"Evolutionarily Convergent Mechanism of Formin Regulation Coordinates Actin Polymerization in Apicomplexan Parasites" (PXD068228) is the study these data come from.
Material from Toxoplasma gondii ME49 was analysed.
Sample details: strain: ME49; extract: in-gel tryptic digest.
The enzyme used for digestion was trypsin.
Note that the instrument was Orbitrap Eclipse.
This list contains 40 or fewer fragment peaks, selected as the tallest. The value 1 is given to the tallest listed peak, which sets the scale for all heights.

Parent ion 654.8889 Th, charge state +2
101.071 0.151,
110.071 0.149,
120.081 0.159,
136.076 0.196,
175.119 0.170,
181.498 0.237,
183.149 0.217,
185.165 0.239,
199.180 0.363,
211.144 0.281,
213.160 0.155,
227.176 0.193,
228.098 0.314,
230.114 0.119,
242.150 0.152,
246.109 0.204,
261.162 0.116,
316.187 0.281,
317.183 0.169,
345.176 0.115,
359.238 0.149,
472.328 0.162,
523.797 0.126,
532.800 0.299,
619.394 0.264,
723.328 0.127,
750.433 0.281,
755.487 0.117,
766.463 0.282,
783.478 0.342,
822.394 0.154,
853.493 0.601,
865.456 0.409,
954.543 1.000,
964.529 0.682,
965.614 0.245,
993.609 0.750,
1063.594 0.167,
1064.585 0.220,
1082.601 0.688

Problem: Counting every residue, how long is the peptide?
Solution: It contains 11 residues.

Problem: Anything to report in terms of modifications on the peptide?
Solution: Modifications to report: none.

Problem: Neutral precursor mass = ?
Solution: Neutral mass = 2 × (m/z − 1.00728) = 1307.763 Da.

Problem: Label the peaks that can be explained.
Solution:
mz,ion
101.071,Imm-Q
120.081,Imm-F
175.119,y1
199.180,a2
227.176,b2
230.114,QT internal
242.150,LQ internal
261.162,FI internal
359.238,y3
472.328,y4
532.800,y9-18(2+)
619.394,y5
766.463,y6
853.493,y7
954.543,y8
1064.585,y9-18
1082.601,y9

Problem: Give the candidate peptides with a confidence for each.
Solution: ILQTSFFILAR
Confidence: 99%